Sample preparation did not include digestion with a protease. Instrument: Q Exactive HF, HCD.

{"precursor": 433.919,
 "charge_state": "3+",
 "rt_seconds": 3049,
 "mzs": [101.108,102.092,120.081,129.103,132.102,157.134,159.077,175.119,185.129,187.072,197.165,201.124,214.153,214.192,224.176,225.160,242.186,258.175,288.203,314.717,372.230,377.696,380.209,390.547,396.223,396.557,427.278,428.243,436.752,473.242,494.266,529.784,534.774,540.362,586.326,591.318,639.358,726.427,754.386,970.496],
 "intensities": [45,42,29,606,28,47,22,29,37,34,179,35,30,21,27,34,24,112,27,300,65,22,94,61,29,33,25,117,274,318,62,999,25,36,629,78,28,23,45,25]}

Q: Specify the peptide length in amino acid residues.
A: The peptide is 11 residues long.

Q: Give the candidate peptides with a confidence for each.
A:
  KIADEDALRRI	0.99

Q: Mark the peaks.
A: {"101.11": "a1+", "132.10": "y1+", "157.13": "internal IA-CO", "159.08": "internal AD-CO", "185.13": "internal IA", "187.07": "internal AD", "214.19": "a2+", "224.18": "b2-H2O+", "225.16": "b2-NH3+", "242.19": "b2+", "288.20": "y2+", "314.72": "y5++", "372.23": "y6++", "427.28": "y3-NH3+", "436.75": "y7++", "494.27": "y8++", "529.78": "y9++", "540.36": "y4-NH3+", "586.33": "y10++", "726.43": "y6-NH3+", "970.50": "y8-NH3+"}

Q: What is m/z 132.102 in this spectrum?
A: The m/z 132.102 peak is y1+, meaning the last residue (I), charge 1+.